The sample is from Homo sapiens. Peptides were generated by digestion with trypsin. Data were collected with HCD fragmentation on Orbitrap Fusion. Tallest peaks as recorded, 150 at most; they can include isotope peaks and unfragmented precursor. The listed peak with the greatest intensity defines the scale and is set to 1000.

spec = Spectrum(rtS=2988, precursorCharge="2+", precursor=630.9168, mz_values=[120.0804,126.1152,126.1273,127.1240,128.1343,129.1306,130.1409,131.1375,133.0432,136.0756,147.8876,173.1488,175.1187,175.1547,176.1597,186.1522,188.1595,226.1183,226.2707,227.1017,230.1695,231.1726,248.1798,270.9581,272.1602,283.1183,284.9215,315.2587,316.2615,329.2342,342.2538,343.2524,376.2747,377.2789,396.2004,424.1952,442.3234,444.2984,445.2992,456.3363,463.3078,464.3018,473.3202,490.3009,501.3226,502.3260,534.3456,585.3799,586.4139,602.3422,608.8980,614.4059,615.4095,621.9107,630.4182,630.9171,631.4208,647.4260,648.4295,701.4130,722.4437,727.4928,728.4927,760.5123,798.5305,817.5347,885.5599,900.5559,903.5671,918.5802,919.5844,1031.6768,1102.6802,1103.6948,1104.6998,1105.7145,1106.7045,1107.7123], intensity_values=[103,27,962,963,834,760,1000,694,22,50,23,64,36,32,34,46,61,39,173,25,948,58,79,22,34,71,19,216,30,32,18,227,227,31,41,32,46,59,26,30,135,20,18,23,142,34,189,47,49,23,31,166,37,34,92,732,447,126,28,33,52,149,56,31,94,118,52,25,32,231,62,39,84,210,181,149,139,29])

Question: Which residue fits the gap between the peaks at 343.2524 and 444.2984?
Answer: Peak-to-peak difference 101.0460; matches threonine (T), residue mass 101.0477.

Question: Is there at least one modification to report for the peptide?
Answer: Yes, the peptide bears a TMT 6/10/11-plex tag on the N-terminus and a TMT 6/10/11-plex tag on K8.

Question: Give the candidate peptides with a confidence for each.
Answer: {"[TMT6plex]-ITGLLASK[TMT6plex]": "99%"}

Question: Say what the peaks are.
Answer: 130.1409 -> reporter; 127.1240 -> reporter; 126.1273 -> reporter; 230.1695 -> tag ion; 128.1343 -> reporter; 129.1306 -> reporter; 630.9171 -> p²⁺; 131.1375 -> reporter; 631.4208 -> p²⁺+i; 918.5802 -> y7; 343.2524 -> b1; 376.2747 -> y1; 315.2587 -> a1; 534.3456 -> y3; 614.4059 -> b4; 727.4928 -> b5; 501.3226 -> b3; 463.3078 -> y2; 647.4260 -> y4; 817.5347 -> y6; 798.5305 -> b6; 919.5844 -> y7+i; 444.2984 -> b2; 231.1726 -> tag ion+i; 728.4927 -> b5+i; 885.5599 -> b7; 586.4139 -> a4; 615.4095 -> b4+i; 502.3260 -> b3+i; 272.1602 -> int. TGL; 621.9107 -> p-H2O²⁺; 377.2789 -> y1+i; 760.5123 -> y5; 316.2615 -> a1+i; 648.4295 -> y4+i; 126.1152 -> reporter; 445.2992 -> y2-H2O